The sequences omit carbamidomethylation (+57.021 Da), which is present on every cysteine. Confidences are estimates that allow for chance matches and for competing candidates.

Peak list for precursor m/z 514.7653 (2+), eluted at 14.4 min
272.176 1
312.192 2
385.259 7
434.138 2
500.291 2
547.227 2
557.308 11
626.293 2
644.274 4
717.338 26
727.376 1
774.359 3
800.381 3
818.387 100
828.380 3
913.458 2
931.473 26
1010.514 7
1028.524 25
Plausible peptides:
- PITCGDIPR (0.99)
Modifications: only the fixed ones; Monoisotopic mass: 1027.5121 Da; Error: +3.9 ppm; Bond coverage: 7 of 8; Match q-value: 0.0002; Protein: 2-oxoglutarate dehydrogenase (AM587_10013496, W2L7U3); Measured neutral mass: 1027.516 Da
Explained peaks:
272.176 1 y(2)
312.192 2 b(3)
385.259 7 y(3)
434.138 2 int TCGD
500.291 2 y(4)
547.227 2 n/a
557.308 11 y(5)
626.293 2 n/a
644.274 4 b(6)
717.338 26 y(6)
727.376 1 n/a
774.359 3 n/a
800.381 3 y(7)-18
818.387 100 y(7)
828.380 3 n/a
913.458 2 y(8)-18
931.473 26 y(8)
1010.514 7 n/a
1028.524 25 prec

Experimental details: The biological material was derived from Phytophthora nicotianae. Experimental condition: material: zoospore flagella membrane fraction; time: zoospore stage; medium: V8 liquid medium, then 2% water agar for 7 days, zoospores released in water; extract: membrane-enriched (Mem-PER), SDS-PAGE gel band in-gel tryptic digest. The enzyme used for digestion was trypsin. MS used: timsTOF Pro.